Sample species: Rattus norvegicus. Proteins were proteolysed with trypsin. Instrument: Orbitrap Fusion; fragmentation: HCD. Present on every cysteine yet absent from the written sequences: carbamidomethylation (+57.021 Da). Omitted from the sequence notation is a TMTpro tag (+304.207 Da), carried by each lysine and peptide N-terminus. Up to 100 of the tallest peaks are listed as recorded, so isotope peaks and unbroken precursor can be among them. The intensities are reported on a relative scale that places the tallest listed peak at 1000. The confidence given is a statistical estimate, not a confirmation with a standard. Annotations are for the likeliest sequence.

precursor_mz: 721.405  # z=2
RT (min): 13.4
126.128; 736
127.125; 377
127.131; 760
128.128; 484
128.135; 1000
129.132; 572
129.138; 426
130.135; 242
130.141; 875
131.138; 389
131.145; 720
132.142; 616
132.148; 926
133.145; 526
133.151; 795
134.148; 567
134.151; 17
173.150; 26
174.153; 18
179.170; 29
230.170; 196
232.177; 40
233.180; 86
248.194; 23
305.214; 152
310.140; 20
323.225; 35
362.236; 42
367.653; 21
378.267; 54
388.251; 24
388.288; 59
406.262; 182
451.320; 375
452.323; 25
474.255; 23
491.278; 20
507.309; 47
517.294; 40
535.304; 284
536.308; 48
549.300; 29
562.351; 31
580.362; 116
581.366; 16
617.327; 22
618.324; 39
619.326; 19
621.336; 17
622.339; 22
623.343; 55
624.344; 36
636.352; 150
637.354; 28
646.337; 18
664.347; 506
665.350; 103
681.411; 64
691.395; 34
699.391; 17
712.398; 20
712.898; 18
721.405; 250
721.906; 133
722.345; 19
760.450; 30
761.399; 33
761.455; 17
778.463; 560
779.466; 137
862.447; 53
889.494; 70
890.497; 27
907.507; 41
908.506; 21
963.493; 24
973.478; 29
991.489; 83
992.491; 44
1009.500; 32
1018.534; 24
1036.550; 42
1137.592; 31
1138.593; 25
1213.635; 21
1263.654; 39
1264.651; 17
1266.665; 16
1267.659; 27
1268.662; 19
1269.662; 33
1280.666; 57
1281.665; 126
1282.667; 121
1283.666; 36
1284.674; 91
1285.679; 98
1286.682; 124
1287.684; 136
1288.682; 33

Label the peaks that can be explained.
451.320 y1, 580.362 y2, 681.411 y3, 778.463 y4, 907.507 y5, 1036.550 y6, 406.262 b1, 535.304 b2, 664.347 b3, 761.399 b4, 862.447 b5, 991.489 b6, 562.351 y2-18, 760.450 y4-18, 889.494 y5-18, 1018.534 y6-18, 517.294 b2-18, 646.337 b3-18, 973.478 b6-18, 378.267 a1, 507.309 a2, 636.352 a3, 963.493 a6, 712.398 parent-18^2, 721.405 parent^2, 305.214 cleaved tag, 126.128 reporter ion, 127.125 reporter ion, 127.131 reporter ion, 128.128 reporter ion, 128.135 reporter ion, 129.132 reporter ion, 129.138 reporter ion, 130.135 reporter ion, 130.141 reporter ion, 131.138 reporter ion, 131.145 reporter ion, 132.142 reporter ion, 132.148 reporter ion, 133.145 reporter ion, 133.151 reporter ion, 134.148 reporter ion, 134.151 reporter ion, 452.323 y1 13C, 536.308 b2 13C, 581.366 y2 13C, 637.354 a3 13C, 665.350 b3 13C, 712.898 parent-18^2 13C, 721.906 parent^2 13C, 761.455 y4-18 13C, 779.466 y4 13C, 890.497 y5-18 13C, 908.506 y5 13C, 992.491 b6 13C

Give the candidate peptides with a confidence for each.
#1 TEEPTEK, probability 99%